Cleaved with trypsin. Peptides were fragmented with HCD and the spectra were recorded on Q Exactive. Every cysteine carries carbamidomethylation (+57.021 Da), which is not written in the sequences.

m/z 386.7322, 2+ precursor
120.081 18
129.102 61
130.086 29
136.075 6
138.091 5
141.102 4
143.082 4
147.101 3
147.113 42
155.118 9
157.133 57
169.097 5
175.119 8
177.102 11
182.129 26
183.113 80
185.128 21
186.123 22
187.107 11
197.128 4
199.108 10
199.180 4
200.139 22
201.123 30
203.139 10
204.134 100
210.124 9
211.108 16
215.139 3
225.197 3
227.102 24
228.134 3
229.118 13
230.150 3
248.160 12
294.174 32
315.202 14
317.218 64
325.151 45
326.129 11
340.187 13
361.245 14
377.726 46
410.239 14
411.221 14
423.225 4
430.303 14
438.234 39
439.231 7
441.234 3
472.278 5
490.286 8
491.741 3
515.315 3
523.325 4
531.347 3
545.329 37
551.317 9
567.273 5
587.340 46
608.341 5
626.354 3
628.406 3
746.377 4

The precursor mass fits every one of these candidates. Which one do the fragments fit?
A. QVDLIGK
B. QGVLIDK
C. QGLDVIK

The answer is A. Matched b and y ions: 7 for A, 2 for B and 2 for C.

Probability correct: 98%
Annotation:
m/z 129.10: y1-H2O
m/z 130.09: y1-NH3
m/z 147.11: y1
m/z 186.12: y2-H2O
m/z 187.11: y2-NH3
m/z 200.14: a2
m/z 201.12: internal DL-CO
m/z 204.13: y2
m/z 210.12: b2-H2O
m/z 211.11: b2-NH3
m/z 228.13: b2
m/z 229.12: internal DL
m/z 317.22: y3
m/z 325.15: b3-H2O
m/z 377.73: prec-H2O++
m/z 430.30: y4
m/z 438.23: b4-H2O
m/z 545.33: y5
m/z 551.32: b5-H2O
m/z 608.34: b6-H2O
m/z 626.35: b6